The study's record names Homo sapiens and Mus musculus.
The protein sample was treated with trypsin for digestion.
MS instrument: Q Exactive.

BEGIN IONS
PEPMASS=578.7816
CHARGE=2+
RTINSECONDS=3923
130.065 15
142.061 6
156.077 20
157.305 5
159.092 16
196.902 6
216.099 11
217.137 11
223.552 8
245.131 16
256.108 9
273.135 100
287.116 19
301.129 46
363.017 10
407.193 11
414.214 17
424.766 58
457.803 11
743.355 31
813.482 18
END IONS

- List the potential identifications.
  * NWISQLQMH (confident, 98%)

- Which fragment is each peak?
  y1 156.077, imm. W 159.092, SQ internal 216.099, a2 273.135, y2 287.116, b2 301.129, b3 414.214, y6 743.355

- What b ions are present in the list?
  b2 and b3.

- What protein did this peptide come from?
  Ras-related protein Rab-27A (RAB27A, P51159, Homo sapiens), residues 112 to 120 (other genes whose proteins hold it: 1).

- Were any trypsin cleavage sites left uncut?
  It has none.

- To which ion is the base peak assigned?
  That's a2 at m/z 273.135, in other words the first 2 residues (NW), charge 1+, minus CO.